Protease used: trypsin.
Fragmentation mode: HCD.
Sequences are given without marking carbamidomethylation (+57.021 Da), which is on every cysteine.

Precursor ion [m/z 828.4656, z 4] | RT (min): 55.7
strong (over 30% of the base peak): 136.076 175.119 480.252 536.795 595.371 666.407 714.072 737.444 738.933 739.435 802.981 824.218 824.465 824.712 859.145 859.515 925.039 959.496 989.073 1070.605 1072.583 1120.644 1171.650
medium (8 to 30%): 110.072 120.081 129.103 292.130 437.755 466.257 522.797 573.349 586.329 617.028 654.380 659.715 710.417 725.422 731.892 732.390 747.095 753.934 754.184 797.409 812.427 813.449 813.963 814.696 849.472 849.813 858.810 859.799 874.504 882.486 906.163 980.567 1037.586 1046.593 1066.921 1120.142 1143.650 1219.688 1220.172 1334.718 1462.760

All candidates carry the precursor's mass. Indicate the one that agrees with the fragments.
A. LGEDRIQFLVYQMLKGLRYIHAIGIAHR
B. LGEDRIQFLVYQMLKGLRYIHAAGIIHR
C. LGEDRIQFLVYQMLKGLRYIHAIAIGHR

B
Compare the matched b and y ions: 31 for A, 33 for B and 31 for C.

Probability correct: 99%
Explained peaks:
  175.119 y_1+ +R
  595.371 y_5+
  666.407 y_6+ +A
  737.444 y_7+ +A
  874.504 y_8+ +H
  437.755 y_8++
  710.417 y_12++
  738.933 y_13++ +G
  802.981 y_14++ +K
  859.515 y_15++ +L
  573.349 y_15+++
  925.039 y_16++ +M
  617.028 y_16+++
  989.073 y_17++ +Q
  659.715 y_17+++
  1070.605 y_18++ +Y
  714.072 y_18+++
  1120.142 y_19++ +V
  747.095 y_19+++
  812.427 b_7+
  959.496 b_8+ +F
  480.252 b_8++
  1072.583 b_9+ +L
  536.795 b_9++
  1171.650 b_10+ +V
  586.329 b_10++
  1334.718 b_11+ +Y
  1462.760 b_12+ +Q
  731.892 b_12++
  797.409 b_13++ +M
  858.810 b_21+++
  882.486 b_22+++ +A
  906.163 b_23+++ +A
  980.567 y_17-NH3++
  1143.650 a_10+
  292.130 YQ internal
  110.072 immonium H
  120.081 immonium F
  136.076 immonium Y
  732.390 b_12++ 13C
  739.435 y_13++ 13C
  859.145 b_21+++ 13C
  1120.644 y_19++ 13C